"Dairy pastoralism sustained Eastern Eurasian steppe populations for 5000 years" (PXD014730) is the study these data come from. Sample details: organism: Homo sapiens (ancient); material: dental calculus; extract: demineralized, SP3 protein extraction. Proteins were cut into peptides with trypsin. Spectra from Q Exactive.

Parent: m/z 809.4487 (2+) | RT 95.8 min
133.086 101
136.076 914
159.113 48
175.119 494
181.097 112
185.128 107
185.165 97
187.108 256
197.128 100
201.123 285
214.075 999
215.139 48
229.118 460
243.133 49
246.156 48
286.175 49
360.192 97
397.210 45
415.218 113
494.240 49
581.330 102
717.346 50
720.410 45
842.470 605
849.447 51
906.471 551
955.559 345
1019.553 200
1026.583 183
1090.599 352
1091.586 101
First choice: SVVELALGEIITM(ox)AR (secure, 99%)
Error: +1.3 ppm | Matched intensity: 48% | Bonds covered: 11 of 14 | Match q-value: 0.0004 | Precursor neutral mass: 1616.883 Da
Peaks accounted for: y1 +R 175.119, y2 +A 246.156, y4 +TM(ox) 494.240, y6 +II 720.410, y7 +E 849.447, y8 +G 906.471, y9 +L 1019.553, y10 +A 1090.599, b2 +SV 187.108, b3 +V 286.175, b4 +E 415.218, y8-CH4SO 842.470, y9-CH4SO 955.559, b4-H2O 397.210, b6-H2O 581.330, a2 159.113